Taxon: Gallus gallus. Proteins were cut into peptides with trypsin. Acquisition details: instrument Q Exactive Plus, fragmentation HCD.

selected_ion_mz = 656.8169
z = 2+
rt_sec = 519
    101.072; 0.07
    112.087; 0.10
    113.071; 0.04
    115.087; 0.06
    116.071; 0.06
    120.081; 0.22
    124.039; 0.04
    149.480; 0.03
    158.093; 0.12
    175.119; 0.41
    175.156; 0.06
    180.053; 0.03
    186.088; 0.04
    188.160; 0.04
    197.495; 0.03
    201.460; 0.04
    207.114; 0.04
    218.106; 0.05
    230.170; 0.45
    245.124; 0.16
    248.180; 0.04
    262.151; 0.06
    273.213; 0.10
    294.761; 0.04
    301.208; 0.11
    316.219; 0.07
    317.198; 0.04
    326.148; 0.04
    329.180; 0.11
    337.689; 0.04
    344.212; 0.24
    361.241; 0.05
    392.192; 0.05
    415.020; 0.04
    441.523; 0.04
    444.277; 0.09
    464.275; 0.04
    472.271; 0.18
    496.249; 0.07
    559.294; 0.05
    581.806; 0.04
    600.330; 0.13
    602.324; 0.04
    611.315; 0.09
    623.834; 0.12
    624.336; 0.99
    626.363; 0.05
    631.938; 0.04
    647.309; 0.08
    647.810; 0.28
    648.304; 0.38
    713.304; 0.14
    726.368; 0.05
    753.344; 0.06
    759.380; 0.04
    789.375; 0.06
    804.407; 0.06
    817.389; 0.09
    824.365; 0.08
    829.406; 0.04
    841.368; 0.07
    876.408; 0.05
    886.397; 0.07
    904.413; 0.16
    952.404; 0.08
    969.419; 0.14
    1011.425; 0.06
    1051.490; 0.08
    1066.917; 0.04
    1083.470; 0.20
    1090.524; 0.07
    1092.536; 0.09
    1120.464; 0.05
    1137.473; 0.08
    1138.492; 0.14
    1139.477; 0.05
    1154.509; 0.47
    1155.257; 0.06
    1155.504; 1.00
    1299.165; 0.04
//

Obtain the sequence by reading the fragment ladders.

With m/z 656.8169 and charge 2+, the precursor has a neutral mass of 1311.619 Da.

y ladder from the C-terminus, baseline water + proton = 19.018:
y1 175.119: +156.101 = R
y2 262.151: +87.032 = S
y4 496.249: +234.098 = a mass that would fit A + Y, or F + S, or H + P
y6 713.304: +217.055 = a mass that would fit C(+57.02) + G
y7 841.368: +128.064 = Q
y8 969.419: +128.051 = Q
MH+ - last y ion: 343.21 = N with the terminal +229.16

b ions: N-terminus first, starting mass one proton (1.007):
b1 344.212: +343.205 = N with the terminal +229.16
b2 472.271: +128.059 = Q
b3 600.330: +128.059 = Q
b5 817.389: +217.059 = a mass that would fit C(+57.02) + G
b6 904.413: +87.024 = S
b7 1051.490: +147.077 = F
Interval from the last b ion to the full peptide (MH+ less H2O): 243.13 = a mass that would fit R + S

So far the sequence reads (tmt)-NQQ[217.059]SFSR, with masses in place of the unread parts.

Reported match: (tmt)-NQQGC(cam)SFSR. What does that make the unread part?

217.059 = GC(cam) (calculated 217.052)
The peptide's calculated mass is 1311.619 Da.

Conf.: 0.99
Identified fragments: {"101.072": "immonium Q", "112.087": "immonium R-NH3", "120.081": "immonium F", "158.093": "y1-NH3", "175.119": "y1", "230.170": "cleaved tag", "245.124": "y2-NH3", "262.151": "y2", "316.219": "a1", "344.212": "b1", "392.192": "y3-NH3", "444.277": "a2", "472.271": "b2", "496.249": "y4", "600.330": "b3", "647.810": "prec-H2O^2", "648.304": "prec-NH3^2", "713.304": "y6", "817.389": "b5", "841.368": "y7", "886.397": "b6-H2O", "904.413": "b6", "952.404": "y8-NH3", "969.419": "y8", "1051.490": "b7"}